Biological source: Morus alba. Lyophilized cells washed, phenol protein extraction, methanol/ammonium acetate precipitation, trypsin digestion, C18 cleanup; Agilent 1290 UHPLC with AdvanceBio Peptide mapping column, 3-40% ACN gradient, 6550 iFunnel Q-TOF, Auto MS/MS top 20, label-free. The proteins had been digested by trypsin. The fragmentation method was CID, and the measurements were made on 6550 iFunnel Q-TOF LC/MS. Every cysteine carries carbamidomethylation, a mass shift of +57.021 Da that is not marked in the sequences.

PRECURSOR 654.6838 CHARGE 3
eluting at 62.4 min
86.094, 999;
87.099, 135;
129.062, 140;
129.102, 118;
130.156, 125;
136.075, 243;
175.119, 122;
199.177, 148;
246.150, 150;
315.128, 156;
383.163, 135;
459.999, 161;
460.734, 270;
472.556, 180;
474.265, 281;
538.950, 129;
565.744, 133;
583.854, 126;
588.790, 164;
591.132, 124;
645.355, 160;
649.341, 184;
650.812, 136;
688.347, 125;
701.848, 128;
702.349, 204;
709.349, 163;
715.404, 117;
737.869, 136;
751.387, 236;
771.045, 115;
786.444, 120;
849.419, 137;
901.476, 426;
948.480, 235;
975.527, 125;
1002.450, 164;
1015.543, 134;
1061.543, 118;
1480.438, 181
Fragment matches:
ion	m/z
imm L/I	86.094
y8	901.476
y4	474.265
imm Y	136.075
b9	948.480
b11^2	588.790
internal-DAQ	315.128
b8	849.419
imm L/I M+1	87.099
b13^2	688.347
y1	175.119
y7	786.444
b10	1061.543
y6	715.404
Candidate: KYGLASDNVIDAQLIDAR
ID confidence: 0.90
Mods: none
Theoretical neutral mass: 1961.0218 Da
Explained intensity: 46%
Cleavages seen: 8 of 17
Protein match: DA protein (A0A6C0TJ96)
Position in protein: 198-215